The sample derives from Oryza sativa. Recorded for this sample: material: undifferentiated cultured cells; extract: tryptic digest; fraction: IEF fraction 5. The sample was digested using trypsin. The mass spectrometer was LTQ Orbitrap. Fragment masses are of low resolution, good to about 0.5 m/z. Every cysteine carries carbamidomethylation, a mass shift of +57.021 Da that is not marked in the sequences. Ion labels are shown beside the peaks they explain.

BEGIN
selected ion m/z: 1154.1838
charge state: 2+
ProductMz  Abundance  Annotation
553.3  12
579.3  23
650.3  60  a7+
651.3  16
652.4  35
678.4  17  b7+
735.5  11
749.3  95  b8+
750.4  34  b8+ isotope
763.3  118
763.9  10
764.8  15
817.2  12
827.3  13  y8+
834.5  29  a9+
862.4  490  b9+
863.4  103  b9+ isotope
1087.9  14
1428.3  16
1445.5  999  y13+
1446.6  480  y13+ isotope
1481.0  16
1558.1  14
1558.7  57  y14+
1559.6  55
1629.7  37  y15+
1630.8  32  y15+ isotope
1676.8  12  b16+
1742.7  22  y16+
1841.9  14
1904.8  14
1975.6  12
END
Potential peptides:
1. VPLGVVLAIPPFNYPVNLAVSK (probable, 90%)
Modified residues: none
Formula: C112H179N25O27
Theoretical neutral mass: 2306.3402 Da
Precursor error: +5.6 ppm
Intensity explained: 86%
Cleavages seen: 6 of 21
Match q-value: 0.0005